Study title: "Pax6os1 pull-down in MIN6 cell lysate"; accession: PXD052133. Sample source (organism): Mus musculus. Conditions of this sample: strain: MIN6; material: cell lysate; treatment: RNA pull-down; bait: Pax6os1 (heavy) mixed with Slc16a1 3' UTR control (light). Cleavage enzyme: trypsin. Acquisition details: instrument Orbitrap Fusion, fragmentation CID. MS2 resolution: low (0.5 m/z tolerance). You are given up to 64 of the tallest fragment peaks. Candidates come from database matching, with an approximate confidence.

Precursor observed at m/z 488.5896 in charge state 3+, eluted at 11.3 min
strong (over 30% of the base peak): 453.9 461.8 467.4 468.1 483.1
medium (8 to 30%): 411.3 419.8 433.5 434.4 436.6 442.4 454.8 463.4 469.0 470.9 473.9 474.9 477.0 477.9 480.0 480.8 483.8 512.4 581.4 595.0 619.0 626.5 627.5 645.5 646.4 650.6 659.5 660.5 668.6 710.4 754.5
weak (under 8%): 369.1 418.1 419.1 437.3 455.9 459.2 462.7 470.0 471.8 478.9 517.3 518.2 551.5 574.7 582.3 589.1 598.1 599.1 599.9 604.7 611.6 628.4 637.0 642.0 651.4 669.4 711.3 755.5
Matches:
1. LRELNKEM(+15.99)ASEK	near certain, 99%
Precursor error: +1.4 ppm | Intensity explained: 18% | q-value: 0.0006 | From protein: Ribosome-binding protein 1 (Rrbp1, Q99PL5) | Position in protein: 926-937 | Species: Mus musculus | Measured neutral mass: 1462.747 Da | Order taken from the database: L1-L4, M8-S10
Identified fragments: y7++ at 419.8, b7++ at 442.4, y8++ at 477.0, b4 at 512.4, y5 at 581.4, b10++ at 595.0, b5 at 626.5, b11++ at 659.5, y6 at 710.4, y6 iso1 at 711.3, b6 at 754.5